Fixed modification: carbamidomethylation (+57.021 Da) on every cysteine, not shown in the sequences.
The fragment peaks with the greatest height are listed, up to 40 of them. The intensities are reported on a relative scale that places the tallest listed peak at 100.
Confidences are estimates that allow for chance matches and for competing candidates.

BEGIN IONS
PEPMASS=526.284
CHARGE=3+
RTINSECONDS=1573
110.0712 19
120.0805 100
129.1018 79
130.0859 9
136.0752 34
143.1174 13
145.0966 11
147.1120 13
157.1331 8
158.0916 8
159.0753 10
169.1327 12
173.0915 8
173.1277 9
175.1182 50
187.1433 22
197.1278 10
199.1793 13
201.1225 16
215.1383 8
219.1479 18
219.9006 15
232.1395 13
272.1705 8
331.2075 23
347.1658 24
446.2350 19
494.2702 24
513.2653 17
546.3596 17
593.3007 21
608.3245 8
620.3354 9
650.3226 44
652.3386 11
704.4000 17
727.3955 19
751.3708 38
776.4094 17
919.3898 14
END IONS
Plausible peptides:
1) TIKDTPAVTGFVGDR | 99%
Modifications: none; Bonds covered: 8 of 14; Neutral mass: 1575.830 Da
Ion assignments:
120.0805	immonium F
175.1182	y1
650.3226	y6
751.3708	y7
347.1658	y3
187.1433	a2
593.3007	y5
727.3955	b7
446.2350	y4
201.1225	int VT
197.1278	b2-H2O
159.0753	int TG
173.1277	int VT-CO
215.1383	b2
158.0916	y1-NH3

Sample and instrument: Ancient human dental calculus specimens were analysed to compare how the demineralisation acid (EDTA or HCl) and the protein extraction method (ultrafiltration, acetone precipitation or SP3 magnetic beads) affect recovered proteome complexity and sequence coverage. Soluble and insoluble (GuHCl) protein fractions were processed separately or pooled, with extraction blanks run alongside. The sample: organism: Homo sapiens; material: ancient dental calculus; protein fraction: insoluble (GuHCl). Proteolysis was carried out with trypsin.